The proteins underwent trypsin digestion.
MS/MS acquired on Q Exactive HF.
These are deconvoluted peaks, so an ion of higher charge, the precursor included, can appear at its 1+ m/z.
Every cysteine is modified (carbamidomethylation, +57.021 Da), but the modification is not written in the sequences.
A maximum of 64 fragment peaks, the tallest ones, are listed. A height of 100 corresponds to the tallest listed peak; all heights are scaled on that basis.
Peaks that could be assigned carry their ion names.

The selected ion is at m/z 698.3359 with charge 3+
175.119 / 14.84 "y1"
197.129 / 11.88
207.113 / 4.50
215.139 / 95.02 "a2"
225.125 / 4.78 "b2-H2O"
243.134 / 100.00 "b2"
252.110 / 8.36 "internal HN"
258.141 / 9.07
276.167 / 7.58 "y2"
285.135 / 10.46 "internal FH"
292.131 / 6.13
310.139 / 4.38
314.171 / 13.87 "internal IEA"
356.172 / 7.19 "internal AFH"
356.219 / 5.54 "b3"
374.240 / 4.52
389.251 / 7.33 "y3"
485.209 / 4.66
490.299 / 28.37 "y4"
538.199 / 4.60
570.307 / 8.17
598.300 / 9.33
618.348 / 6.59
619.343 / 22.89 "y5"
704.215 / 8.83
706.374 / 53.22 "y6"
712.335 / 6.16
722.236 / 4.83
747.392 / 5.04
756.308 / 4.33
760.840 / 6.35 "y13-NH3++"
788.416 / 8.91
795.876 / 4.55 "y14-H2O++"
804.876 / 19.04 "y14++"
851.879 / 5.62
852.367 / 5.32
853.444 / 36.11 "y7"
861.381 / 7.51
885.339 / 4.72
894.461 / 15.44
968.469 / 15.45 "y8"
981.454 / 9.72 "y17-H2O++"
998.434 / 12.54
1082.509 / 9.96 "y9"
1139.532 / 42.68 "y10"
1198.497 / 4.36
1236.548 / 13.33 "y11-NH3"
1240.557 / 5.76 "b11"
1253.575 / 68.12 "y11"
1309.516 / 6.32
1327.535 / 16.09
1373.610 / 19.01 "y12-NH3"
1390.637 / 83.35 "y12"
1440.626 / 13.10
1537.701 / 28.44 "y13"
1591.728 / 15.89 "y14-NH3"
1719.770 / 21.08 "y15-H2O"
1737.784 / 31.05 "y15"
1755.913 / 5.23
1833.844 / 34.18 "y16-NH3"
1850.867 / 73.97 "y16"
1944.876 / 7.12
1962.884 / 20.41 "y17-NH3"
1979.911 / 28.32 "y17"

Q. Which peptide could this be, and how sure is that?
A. IEIEAFHNGNDFSETLTR
Estimated probability: 99%
Alternatives: none

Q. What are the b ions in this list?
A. b2, b3 and b11.

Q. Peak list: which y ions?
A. y1, y2, y3, y4, y5, y6, y7, y8, y9, y10, y11, y12, y13, y14, y15, y16 and y17.

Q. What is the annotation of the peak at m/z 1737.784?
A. mz=1737.784; ion=y15; description=the last 15 residues (EAFHNGNDFSETLTR), charge 1+

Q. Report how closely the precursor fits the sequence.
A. Since the calculated m/z is 698.3360, the error works out to -0.1 ppm.